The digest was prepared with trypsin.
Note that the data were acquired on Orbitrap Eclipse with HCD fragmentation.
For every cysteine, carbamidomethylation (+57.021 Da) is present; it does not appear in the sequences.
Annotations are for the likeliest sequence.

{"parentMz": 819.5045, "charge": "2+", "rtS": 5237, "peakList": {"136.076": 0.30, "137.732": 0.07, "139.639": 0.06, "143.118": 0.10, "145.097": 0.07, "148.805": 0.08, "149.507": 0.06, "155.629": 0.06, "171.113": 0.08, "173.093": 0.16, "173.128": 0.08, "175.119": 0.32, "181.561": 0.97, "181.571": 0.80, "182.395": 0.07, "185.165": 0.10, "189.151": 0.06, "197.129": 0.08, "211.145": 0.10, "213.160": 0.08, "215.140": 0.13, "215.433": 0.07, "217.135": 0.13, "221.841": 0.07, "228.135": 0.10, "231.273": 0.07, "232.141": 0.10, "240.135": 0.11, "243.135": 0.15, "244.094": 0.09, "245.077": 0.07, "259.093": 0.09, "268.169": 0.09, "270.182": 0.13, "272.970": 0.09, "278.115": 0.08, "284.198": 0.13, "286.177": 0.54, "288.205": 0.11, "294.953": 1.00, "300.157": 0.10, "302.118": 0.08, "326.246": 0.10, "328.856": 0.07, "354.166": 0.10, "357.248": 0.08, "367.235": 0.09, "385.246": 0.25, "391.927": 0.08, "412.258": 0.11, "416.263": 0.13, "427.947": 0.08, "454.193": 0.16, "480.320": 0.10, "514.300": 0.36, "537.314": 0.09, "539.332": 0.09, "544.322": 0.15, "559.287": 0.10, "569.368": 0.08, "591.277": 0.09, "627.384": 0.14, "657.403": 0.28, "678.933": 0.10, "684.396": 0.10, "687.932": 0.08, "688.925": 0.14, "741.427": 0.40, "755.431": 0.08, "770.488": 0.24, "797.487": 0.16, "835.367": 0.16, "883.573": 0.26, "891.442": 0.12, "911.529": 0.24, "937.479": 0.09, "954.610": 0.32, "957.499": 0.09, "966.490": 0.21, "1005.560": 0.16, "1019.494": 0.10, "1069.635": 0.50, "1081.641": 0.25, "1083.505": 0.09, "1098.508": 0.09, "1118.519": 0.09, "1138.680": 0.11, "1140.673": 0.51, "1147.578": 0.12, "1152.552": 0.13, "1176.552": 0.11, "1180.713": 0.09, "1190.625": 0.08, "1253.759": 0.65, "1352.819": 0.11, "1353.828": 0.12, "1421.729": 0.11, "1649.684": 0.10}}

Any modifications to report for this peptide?
Yes. Modification entry: acetylation on K13.

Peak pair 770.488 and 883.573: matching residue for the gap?
Measured gap 113.085 versus residue mass 113.084: a match to leucine or isoleucine (L/I).

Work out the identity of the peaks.
| m/z | ion |
|---|---|
| 175.119 | y1 +R |
| 416.263 | y3 +K(+42.01)A |
| 544.322 | y4 +Q |
| 657.403 | y5 +I |
| 770.488 | y6 +L |
| 883.573 | y7 +L |
| 954.610 | y8 +A |
| 1069.635 | y9 +D |
| 1140.673 | y10 +A |
| 1253.759 | y11 +L |
| 627.384 | y11 2+ |
| 1352.819 | y12 +V |
| 173.093 | b2 +TA |
| 286.177 | b3 +L |
| 385.246 | b4 +V |
| 569.368 | b6 +LA |
| 684.396 | b7 +D |
| 755.431 | b8 +A |
| 268.169 | b3-H2O |
| 367.235 | b4-H2O |
| 480.320 | b5-H2O |
| 145.097 | a2 |
| 357.248 | a4 |
| 284.198 | internal ALV |
| 300.157 | internal LAD |
| 326.246 | internal LVL |
| 412.258 | internal IQK(+42.01) |
| 143.118 | imm. K(ac) |
| 1353.828 | y12 13C |

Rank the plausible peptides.
TALVLADALLIQK(+42.01)AR, 99%

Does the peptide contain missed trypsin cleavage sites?
No missed sites.

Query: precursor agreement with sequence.
Theory gives m/z 819.5011; the error is then +4.2 ppm.

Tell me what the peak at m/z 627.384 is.
Assignment for m/z 627.384: y11 2+, i.e. the last 11 residues (LADALLIQKAR), charge 2+.

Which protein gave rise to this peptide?
Chorismate synthase ARO2 (ARO2, P28777), residues 354 to 368.